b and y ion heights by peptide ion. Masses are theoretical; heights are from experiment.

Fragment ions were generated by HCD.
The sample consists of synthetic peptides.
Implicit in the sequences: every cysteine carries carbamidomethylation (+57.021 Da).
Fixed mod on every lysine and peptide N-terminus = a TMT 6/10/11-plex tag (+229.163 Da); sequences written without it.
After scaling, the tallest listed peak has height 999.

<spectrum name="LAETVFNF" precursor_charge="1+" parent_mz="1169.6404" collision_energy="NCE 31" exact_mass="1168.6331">
<mz_values>280.129 343.254 414.291 427.198 543.334 644.382 743.450 890.518 1004.561</mz_values>
<intensity_values>20 370 330 20 699 999 639 200 90</intensity_values>
<assignment>"y2" "b1" "b2" "y3" "b3" "b4" "b5" "b6" "b7"</assignment>
</spectrum>

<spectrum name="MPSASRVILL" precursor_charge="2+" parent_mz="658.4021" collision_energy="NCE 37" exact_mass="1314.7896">
<mz_values>132.102 245.186 361.211 430.237 458.263 478.300 479.771 536.313 592.855 613.440 616.333 700.472 703.365 771.509 858.541 955.594</mz_values>
<intensity_values>20 120 999 300 20 10 80 230 200 20 150 20 50 30 50 969</intensity_values>
<assignment>"y1" "y2" "b1" "b6 2+" "b2" "y9 2+" "b7 2+" "b8 2+" "b9 2+" "y5" "b4" "y6" "b5" "y7" "y8" "y9"</assignment>
</spectrum>

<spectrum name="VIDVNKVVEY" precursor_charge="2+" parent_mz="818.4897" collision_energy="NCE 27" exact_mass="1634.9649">
<mz_values>329.239 442.323 557.350 564.363 613.897 656.418 663.431 727.953 866.518 980.561 1079.630 1127.719 1194.657 1226.787 1307.741</mz_values>
<intensity_values>210 110 380 160 500 80 789 999 50 80 330 10 160 20 260</intensity_values>
<assignment>"b1" "b2" "b3" "b6 2+" "b7 2+" "b4" "b8 2+" "b9 2+" "y5" "y6" "y7" "b6" "y8" "b7" "y9"</assignment>
</spectrum>

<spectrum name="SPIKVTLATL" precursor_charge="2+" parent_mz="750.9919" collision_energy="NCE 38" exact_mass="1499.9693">
<mz_values>132.102 233.150 304.187 317.202 492.336 527.339 542.860 544.368 599.402 634.921 685.445 884.597 974.645 983.665 1084.713 1087.729 1184.782 1197.797 1268.834</mz_values>
<intensity_values>20 110 10 589 380 90 999 20 819 839 290 40 50 30 40 10 140 20 10</intensity_values>
<assignment>"y1" "y2" "y3" "b1" "b5 2+" "b3" "b6 2+" "y8 2+" "b7 2+" "b8 2+" "b9 2+" "b4" "y7" "b5" "b6" "y8" "y9" "b7" "b8"</assignment>
</spectrum>

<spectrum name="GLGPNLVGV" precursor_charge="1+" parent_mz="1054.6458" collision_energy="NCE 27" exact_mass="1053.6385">
<mz_values>287.192 400.276 457.297 554.350 598.356 655.377 668.393 768.461 781.477 880.545 937.567</mz_values>
<intensity_values>50 270 220 10 60 60 200 50 569 999 160</intensity_values>
<assignment>"b1" "b2" "b3" "b4" "y6" "y7" "b5" "y8" "b6" "b7" "b8"</assignment>
</spectrum>

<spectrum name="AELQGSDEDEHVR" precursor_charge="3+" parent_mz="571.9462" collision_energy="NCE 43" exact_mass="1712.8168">
<mz_values>175.119 206.127 274.187 301.207 328.162 411.246 430.250 540.289 543.334 655.316 671.393 728.414 784.358 815.446 899.385 930.473 986.417 1043.439</mz_values>
<intensity_values>220 40 130 190 20 170 999 200 380 110 80 40 100 10 60 20 30 70</intensity_values>
<assignment>"y1" "y3 2+" "y2" "b1" "y5 2+" "y3" "b2" "y4" "b3" "y5" "b4" "b5" "y6" "b6" "y7" "b7" "y8" "y9"</assignment>
</spectrum>

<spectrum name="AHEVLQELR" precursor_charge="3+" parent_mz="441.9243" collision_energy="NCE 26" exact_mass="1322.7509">
<mz_values>175.119 219.637 273.156 284.158 288.203 301.207 329.698 333.692 379.232 390.234 417.246 438.266 454.264 518.785 545.304 567.309 658.388 666.377 757.457 779.461 886.499</mz_values>
<intensity_values>90 230 30 999 240 70 80 709 10 120 210 460 70 70 639 480 839 220 250 70 60</intensity_values>
<assignment>"y1" "b2 2+" "y4 2+" "b3 2+" "y2" "b1" "y5 2+" "b4 2+" "y6 2+" "b5 2+" "y3" "b2" "b6 2+" "b7 2+" "y4" "b3" "y5" "b4" "y6" "b5" "y7"</assignment>
</spectrum>

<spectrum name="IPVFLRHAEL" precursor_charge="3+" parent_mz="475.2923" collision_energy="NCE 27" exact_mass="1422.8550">
<mz_values>132.102 261.145 343.254 369.716 443.251 478.318 539.375 541.311 546.848 582.366 625.342 646.887 686.444 738.426 885.494</mz_values>
<intensity_values>205 41 356 41 82 274 315 41 698 739 123 999 96 151 151</intensity_values>
<assignment>"y1" "y2" "b1" "y6 2+" "y7 2+" "b6 2+" "b3" "y9 2+" "b7 2+" "b8 2+" "y5" "b9 2+" "b4" "y6" "y7"</assignment>
</spectrum>

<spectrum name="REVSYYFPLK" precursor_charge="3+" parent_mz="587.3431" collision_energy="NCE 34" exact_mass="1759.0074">
<mz_values>258.161 293.710 351.211 367.244 376.276 432.742 489.360 514.274 573.823 586.413 636.335 692.877 701.414 733.481 864.478 896.544 1027.541 1146.640 1174.609</mz_values>
<intensity_values>30 440 40 90 340 170 240 629 250 999 40 20 20 120 70 10 110 40 60</intensity_values>
<assignment>"b2 2+" "y3 2+" "b4 2+" "y4 2+" "y1" "b5 2+" "y2" "b6 2+" "y7 2+" "y3" "b8 2+" "b9 2+" "b4" "y4" "b5" "y5" "b6" "y7" "b7"</assignment>
</spectrum>

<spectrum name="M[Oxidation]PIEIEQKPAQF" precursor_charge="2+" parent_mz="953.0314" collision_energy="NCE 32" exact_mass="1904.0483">
<mz_values>294.145 365.182 377.206 462.235 474.258 587.342 716.385 722.418 764.932 770.944 806.463 819.493 829.469 870.492 947.551 958.512 1076.594 1086.570 1189.678 1318.720 1431.804 1443.828 1528.857 1611.918</mz_values>
<intensity_values>90 20 999 320 20 100 160 599 130 30 170 519 130 320 400 100 460 60 350 280 60 50 999 150</intensity_values>
<assignment>"y2" "y3" "b1" "y4" "b2" "b3" "b4" "b8 2+" "y11 2+" "b9 2+" "b10 2+" "y5" "b5" "b11 2+" "y6" "b6" "y7" "b7" "y8" "y9" "y10" "b8" "y11" "b10"</assignment>
</spectrum>